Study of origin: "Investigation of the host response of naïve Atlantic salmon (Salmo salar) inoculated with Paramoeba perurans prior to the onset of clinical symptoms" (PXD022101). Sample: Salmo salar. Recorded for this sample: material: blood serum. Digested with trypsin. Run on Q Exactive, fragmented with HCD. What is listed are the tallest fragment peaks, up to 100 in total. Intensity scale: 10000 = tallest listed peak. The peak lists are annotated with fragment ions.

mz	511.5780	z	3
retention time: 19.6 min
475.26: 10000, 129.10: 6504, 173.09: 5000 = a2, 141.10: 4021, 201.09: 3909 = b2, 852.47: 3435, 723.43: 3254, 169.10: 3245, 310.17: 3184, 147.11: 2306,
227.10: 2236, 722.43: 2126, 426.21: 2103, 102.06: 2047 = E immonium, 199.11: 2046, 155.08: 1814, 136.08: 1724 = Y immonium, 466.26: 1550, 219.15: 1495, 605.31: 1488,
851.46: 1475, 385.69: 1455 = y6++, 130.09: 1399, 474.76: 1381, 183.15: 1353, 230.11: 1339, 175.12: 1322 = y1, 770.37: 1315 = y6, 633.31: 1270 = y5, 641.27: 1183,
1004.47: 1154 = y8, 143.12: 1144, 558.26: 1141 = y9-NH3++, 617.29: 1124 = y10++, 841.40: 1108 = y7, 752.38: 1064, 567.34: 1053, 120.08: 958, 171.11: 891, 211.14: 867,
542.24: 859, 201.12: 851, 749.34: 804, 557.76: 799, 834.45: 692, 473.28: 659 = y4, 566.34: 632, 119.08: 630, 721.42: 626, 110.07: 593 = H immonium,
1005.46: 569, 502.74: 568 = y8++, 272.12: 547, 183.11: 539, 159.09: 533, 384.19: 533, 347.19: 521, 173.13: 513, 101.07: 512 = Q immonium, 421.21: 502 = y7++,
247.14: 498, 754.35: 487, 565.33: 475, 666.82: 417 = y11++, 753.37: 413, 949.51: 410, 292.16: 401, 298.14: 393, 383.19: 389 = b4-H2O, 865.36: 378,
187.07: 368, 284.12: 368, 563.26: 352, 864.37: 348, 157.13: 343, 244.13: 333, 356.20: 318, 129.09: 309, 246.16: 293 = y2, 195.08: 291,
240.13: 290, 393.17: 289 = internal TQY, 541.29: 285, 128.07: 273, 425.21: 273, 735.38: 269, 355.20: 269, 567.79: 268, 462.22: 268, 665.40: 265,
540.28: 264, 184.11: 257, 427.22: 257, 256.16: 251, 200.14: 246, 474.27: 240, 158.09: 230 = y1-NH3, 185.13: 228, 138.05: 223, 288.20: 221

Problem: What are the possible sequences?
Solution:
#1 AEVTQYAHC(+57.02)NLAR | 99%